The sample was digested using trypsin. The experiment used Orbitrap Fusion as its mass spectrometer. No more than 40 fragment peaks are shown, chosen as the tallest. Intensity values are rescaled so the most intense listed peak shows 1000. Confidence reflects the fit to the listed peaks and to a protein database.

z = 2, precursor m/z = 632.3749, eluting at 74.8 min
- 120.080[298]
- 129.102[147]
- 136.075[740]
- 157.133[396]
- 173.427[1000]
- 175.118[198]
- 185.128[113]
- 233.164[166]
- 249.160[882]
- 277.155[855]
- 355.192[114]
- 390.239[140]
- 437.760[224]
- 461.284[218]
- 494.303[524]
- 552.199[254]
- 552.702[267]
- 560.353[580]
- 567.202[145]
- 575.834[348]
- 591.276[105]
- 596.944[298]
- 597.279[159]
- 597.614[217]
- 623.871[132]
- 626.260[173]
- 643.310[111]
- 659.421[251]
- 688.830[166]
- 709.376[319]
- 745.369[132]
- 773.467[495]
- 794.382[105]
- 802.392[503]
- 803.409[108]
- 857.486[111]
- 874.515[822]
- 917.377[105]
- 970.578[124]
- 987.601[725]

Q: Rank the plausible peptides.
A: LYLTNVVTGKR
Confidence in the match: 99%
Other possibilities: none

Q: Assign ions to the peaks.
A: y(1) 175.12, y(4) 461.28, y(5) 560.35, y(6) 659.42, y(7) 773.47, y(8) 874.52, y(8)(2+) 437.76, y(9) 987.60, y(9)(2+) 494.30, y(10)(2+) 575.83, b(2) 277.16, b(3) 390.24, y(8)-17 857.49, y(9)-17 970.58, a(2) 249.16, imm. Y 136.08

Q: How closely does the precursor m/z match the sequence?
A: The calculated value is m/z 632.3746, and the resulting error is +0.5 ppm.

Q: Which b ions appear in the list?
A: b2 and b3.

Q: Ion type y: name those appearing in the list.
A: y1, y4, y5, y6, y7, y8, y9 and y10.

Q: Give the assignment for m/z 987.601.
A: For m/z 987.601, the assignment is y(9): the last 9 residues (LTNVVTGKR), charge 1+.